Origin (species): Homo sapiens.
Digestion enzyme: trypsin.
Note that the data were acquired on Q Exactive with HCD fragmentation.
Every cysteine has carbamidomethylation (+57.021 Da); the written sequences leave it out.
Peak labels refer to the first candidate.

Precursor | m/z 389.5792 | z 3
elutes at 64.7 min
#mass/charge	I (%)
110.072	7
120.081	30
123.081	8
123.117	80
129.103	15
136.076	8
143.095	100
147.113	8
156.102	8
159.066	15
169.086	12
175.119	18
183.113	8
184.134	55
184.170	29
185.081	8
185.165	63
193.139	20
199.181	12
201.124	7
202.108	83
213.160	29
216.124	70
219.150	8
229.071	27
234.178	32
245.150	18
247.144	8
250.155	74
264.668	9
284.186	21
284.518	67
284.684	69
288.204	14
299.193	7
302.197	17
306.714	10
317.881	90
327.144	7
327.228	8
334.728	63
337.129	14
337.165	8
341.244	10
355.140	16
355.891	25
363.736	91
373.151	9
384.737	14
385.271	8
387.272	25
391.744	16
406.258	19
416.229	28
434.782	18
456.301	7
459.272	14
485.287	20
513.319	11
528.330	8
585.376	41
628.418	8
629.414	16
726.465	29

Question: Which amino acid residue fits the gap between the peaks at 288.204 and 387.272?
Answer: Gap 99.068: valine (V), residue mass 99.068.

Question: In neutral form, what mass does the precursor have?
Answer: The expression (m/z − 1.00728) × 3 evaluates to 1165.716 Da.

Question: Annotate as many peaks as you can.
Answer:
175.119: y1
288.204: y2
387.272: y3
629.414: y4
726.465: y5
363.736: y5^2
213.160: b2
185.165: a2

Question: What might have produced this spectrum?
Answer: VLLDPK[+114.0429]VLR
Chance of being right: 99%

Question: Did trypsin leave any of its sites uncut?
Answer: No, none.